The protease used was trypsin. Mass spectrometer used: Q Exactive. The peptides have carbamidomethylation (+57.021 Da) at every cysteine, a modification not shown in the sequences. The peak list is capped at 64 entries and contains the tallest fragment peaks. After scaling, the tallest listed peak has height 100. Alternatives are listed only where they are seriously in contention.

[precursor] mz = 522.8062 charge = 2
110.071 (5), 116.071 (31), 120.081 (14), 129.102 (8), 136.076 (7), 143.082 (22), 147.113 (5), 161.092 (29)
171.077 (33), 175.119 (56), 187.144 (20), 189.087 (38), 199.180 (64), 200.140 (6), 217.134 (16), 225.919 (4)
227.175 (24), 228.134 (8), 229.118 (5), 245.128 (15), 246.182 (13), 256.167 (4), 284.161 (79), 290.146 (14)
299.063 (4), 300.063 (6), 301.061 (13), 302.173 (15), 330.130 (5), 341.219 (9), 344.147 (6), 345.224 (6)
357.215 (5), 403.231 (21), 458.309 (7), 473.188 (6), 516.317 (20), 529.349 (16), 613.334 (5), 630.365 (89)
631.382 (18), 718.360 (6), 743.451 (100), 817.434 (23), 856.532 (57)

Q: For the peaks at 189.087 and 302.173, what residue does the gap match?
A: The separation is 113.086, consistent with leucine or isoleucine (L/I) at residue mass 113.084.

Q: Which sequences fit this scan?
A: STLLNILDR
Match probability: 99%

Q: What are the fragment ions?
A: y1 = 175.119, y2 = 290.146, y3 = 403.231, y4 = 516.317, y5 = 630.365, y6 = 743.451, y7 = 856.532, b2 = 189.087, b3 = 302.173, y5-NH3 = 613.334, b2-H2O = 171.077, b3-H2O = 284.161, a2 = 161.092, int(LL-CO) = 199.180, int(LN-CO) = 200.140, int(LL) = 227.175, int(LN) = 228.134, int(LD) = 229.118, int(LLN) = 341.219

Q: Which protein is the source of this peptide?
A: ornithine carbamoyltransferase (OTC, K4BVE0), residues 83 to 91.

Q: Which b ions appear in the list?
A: b2 and b3.

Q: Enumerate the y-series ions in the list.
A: y1, y2, y3, y4, y5, y6 and y7.